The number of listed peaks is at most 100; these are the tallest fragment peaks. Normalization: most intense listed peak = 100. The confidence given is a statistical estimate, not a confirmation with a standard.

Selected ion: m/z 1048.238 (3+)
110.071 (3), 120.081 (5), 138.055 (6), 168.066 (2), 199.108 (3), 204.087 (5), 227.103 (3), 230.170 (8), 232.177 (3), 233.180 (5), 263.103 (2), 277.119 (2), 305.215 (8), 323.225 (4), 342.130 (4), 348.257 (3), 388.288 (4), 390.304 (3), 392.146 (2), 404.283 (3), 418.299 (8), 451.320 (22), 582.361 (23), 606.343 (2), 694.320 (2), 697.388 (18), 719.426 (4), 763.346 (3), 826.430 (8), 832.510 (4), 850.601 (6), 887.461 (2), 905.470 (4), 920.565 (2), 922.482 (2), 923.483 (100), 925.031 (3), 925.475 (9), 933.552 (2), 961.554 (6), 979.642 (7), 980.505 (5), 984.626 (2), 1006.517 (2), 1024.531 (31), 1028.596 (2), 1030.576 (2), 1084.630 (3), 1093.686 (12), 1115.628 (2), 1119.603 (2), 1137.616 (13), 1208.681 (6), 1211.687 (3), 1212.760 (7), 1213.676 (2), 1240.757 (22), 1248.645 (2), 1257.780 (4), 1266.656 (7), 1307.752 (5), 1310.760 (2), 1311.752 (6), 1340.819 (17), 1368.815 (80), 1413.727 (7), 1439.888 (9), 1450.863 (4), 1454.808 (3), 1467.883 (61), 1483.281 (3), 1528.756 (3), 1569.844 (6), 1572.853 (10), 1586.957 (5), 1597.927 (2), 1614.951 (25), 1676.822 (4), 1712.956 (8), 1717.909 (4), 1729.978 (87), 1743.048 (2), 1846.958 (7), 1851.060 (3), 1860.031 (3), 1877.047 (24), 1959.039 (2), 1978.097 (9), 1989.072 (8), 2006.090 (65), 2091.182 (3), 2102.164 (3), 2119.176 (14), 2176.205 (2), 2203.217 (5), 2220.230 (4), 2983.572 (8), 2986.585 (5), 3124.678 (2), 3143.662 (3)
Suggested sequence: [+304.2071]-IK[+304.2071]ENFQVFDFELTPEDMK[+304.2071] (99%)
Modifications: a TMTpro tag on the N-terminus, a TMTpro tag on K2 and a TMTpro tag on K18; Theoretical neutral mass: 3141.6878 Da; Intensity explained: 79%; Bond coverage: 17 of 17; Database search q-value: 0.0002; Precursor neutral mass: 3141.692 Da; Order taken from the database: none
Assigned peaks:
923.48: y5
1729.98: b9
1368.82: b6
2006.09: b11
1467.88: b7
1024.53: y6
1614.95: b8
1877.05: b10
582.36: y2
1240.76: b5
451.32: y1
697.39: y3
1340.82: a6
2119.18: b12
1137.62: y7
1093.69: b4
1439.89: a7
1978.10: a11
826.43: y4
305.22: tag ion
1989.07: b11-NH3
418.30: b1
1712.96: b9-NH3
1212.76: a5
1266.66: y8
979.64: b3
1413.73: y9
850.60: b2
120.08: imm F
1586.96: a8
342.13: internal-PED
2220.23: b13
905.47: y5-H2O
1450.86: b7-NH3
2102.16: b12-NH3
390.30: a1
2091.18: a12
227.10: internal-PE
1528.76: y10
1860.03: b10-NH3
199.11: internal-TP
1248.65: y8-H2O
1006.52: y6-H2O
1119.60: y7-H2O
263.10: internal-FD
277.12: internal-FE
392.15: internal-DFE
1597.93: b8-NH3

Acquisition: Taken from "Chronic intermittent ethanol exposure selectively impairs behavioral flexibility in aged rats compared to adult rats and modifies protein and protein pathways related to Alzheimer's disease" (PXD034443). The analysed material came from Rattus norvegicus. Experimental condition: material: hippocampus; time: aged (70 weeks old at start); tmt mix: ethanol gavage and water gavage rats; fraction: 6. Protease: trypsin. Instrument = Q Exactive HF.